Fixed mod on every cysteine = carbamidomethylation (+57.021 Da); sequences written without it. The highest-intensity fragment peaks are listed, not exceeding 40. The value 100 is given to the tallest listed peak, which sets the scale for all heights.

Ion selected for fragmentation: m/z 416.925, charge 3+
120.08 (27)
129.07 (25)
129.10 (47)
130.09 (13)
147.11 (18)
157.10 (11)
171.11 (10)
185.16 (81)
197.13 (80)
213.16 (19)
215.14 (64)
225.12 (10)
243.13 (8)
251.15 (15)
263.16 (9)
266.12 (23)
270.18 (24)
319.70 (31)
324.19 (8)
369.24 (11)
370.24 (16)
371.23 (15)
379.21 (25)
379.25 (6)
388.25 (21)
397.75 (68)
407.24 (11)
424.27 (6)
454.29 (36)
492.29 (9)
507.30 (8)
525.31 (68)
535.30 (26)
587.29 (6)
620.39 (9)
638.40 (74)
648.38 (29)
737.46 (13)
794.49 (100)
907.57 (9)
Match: EIVIGVLHQLK
Posterior probability: 99%
PTMs: none
Formula: C58H101N15O15
Monoisotopic mass: 1247.7602 Da
Explained intensity: 79%
Bonds covered: 8 of 10
Taxon: Homo sapiens
Measured neutral mass: 1247.753 Da
Stretches of unproven order: E1-I2, Q9-L10
Identified fragments:
120.08 (27) ?
129.07 (25) ?
129.10 (47) y1-H2O
130.09 (13) y1-NH3
147.11 (18) y1
157.10 (11) int. GV
171.11 (10) int. IG
185.16 (81) int. IV-CO
197.13 (80) ?
213.16 (19) int. IV
215.14 (64) a2
225.12 (10) b2-H2O
243.13 (8) b2
251.15 (15) int. LH
263.16 (9) y4 2+
266.12 (23) int. HQ
270.18 (24) int. VIG
319.70 (31) y5 2+
324.19 (8) b3-H2O
369.24 (11) y6 2+
370.24 (16) y3-H2O
371.23 (15) y3-NH3
379.21 (25) int. LHQ
379.25 (6) ?
388.25 (21) y3
397.75 (68) y7 2+
407.24 (11) int. GVLH
424.27 (6) ?
454.29 (36) y8 2+
492.29 (9) ?
507.30 (8) y4-H2O
525.31 (68) y4
535.30 (26) ?
587.29 (6) ?
620.39 (9) ?
638.40 (74) y5
648.38 (29) ?
737.46 (13) y6
794.49 (100) y7
907.57 (9) y8

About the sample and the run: The material is from Homo sapiens. Experimental condition: run type: fraction series; strain: HEK293; material: cells; dose: 250 µg peptide; fraction: 06. Proteins were subjected to digestion with trypsin. The technique used to fragment the peptides was HCD.